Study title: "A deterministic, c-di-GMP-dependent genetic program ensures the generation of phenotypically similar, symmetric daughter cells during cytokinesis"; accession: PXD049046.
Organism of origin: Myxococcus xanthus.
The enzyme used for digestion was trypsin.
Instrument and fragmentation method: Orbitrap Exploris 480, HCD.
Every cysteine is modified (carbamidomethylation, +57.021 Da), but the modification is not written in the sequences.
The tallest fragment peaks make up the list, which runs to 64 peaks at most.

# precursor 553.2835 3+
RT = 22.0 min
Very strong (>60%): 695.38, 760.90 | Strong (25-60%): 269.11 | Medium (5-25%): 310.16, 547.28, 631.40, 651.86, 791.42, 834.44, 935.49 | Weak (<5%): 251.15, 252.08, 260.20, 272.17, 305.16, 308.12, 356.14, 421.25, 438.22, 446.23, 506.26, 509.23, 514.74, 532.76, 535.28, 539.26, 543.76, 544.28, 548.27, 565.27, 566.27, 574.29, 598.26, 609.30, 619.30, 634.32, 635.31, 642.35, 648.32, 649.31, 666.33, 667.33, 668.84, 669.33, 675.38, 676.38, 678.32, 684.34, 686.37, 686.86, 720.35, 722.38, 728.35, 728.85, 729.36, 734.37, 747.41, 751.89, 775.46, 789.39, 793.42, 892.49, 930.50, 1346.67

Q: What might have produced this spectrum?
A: HMSGGQLRCPIVFR 0.99

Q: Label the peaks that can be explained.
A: 269.11 (b2), 305.16 (y2-NH3), 356.14 (b3), 421.25 (y3), 547.28 (prec-H2O+++), 619.30 (b11++), 631.40 (y5), 651.86 (y11++), 668.84 (b12++), 686.37 (y12-H2O++), 686.86 (y12-NH3++), 695.38 (y12++), 751.89 (y13-H2O++), 760.90 (y13++), 791.42 (y6), 930.50 (y7-NH3)
Likely co-fragmented peptide: GITSIQMDIK (2+), giving 260.20 (y2), 634.32 (y5), 747.41 (y6), 834.44 (y7), 935.49 (y8)